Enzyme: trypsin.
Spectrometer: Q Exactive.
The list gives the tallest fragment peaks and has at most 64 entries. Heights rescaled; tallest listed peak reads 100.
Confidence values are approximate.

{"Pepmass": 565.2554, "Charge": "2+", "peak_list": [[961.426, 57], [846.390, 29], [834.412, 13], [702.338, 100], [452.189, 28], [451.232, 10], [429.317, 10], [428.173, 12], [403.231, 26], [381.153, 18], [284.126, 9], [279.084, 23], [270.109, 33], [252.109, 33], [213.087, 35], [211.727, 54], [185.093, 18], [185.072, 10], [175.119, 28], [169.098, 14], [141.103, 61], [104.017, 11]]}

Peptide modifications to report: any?
No, none.

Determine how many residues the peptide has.
11 residues long.

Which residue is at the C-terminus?
It is arginine (R).

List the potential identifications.
APDGSPSDVER [0.90]

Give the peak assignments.
a2 141.103; b2 169.098; y1 175.119; internal SP 185.093; internal PD 213.087; internal PDG 270.109; b3 284.126; y3 403.231; b5 428.173; y6 702.338; y8 846.390; y9 961.426